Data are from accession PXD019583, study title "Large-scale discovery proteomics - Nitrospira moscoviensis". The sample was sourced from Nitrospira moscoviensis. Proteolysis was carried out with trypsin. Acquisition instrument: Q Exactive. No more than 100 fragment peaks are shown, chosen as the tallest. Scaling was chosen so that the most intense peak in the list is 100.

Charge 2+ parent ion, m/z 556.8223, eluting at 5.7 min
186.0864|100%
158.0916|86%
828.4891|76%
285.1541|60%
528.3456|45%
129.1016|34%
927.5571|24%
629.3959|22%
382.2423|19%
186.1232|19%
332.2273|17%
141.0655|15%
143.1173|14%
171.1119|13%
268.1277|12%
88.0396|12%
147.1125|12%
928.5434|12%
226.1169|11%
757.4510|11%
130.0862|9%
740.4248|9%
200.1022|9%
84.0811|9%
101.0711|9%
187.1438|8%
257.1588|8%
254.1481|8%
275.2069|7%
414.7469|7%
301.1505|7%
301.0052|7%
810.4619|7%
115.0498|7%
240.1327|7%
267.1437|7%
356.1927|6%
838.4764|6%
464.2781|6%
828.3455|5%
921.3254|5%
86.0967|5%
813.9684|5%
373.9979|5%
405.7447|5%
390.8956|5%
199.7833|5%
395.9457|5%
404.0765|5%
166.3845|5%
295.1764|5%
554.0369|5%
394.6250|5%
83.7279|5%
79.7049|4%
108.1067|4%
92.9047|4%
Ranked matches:
#1 NAVAQTPVGKK	99%
Chemical formula: C48H85N15O15
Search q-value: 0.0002
Protein: Putative periplasmic serine endoprotease DegP-like (NITMOv2_3472, A0A0K2GG75)
Residues: 369-379
Species: Nitrospira moscoviensis
Measured neutral mass: 1111.630 Da
Peak labels:
m/z 186.0864: b2
m/z 158.0916: a2
m/z 828.4891: y8
m/z 285.1541: b3
m/z 528.3456: y5
m/z 129.1016: y1-H2O
m/z 927.5571: y9
m/z 629.3959: y6
m/z 382.2423: int PVGK
m/z 186.1232: int GK
m/z 332.2273: y3
m/z 143.1173: int AV-CO
m/z 171.1119: int AV
m/z 268.1277: b3-NH3
m/z 147.1125: y1
m/z 757.4510: y7
m/z 130.0862: y1-NH3
m/z 740.4248: y7-NH3
m/z 200.1022: int AQ
m/z 84.0811: imm(K-NH3)
m/z 101.0711: imm(Q)
m/z 257.1588: a3
m/z 254.1481: int PVG
m/z 275.2069: y2
m/z 414.7469: y8++
m/z 301.1505: int AQT
m/z 267.1437: b3-H2O
m/z 356.1927: b4
m/z 464.2781: y9++
m/z 405.7447: y8-H2O++